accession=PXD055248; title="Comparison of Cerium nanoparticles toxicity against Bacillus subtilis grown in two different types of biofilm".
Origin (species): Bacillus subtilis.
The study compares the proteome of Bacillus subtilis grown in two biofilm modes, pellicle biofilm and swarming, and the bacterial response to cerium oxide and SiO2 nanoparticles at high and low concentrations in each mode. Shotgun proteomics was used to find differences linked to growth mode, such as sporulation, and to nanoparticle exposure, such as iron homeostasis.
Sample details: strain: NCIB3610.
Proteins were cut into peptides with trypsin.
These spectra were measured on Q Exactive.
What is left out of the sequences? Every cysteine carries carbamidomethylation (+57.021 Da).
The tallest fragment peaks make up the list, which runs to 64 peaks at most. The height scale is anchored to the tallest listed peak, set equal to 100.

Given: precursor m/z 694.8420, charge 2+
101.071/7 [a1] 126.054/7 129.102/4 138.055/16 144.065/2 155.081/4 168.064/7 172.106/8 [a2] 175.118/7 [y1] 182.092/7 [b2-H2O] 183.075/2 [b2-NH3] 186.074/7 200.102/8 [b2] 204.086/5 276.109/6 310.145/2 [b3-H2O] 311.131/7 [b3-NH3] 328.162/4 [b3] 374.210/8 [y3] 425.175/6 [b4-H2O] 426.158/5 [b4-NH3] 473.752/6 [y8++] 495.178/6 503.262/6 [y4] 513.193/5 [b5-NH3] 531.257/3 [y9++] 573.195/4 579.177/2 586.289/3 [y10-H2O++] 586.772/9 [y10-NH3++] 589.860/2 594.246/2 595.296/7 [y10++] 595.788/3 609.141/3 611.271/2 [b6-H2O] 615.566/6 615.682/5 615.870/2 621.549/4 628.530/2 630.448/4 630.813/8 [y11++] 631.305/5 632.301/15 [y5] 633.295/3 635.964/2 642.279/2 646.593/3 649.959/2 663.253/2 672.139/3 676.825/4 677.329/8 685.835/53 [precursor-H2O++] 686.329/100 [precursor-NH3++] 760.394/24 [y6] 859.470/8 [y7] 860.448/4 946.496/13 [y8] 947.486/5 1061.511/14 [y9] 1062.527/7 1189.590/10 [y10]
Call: QAQDSVKEEAQR
Conf.: 0.99
Could also be: -
Elemental formula: C55H93N19O23; Matched intensity: 70%; Cleavages seen: 10 of 11; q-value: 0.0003; Neutral mass: 1387.669 Da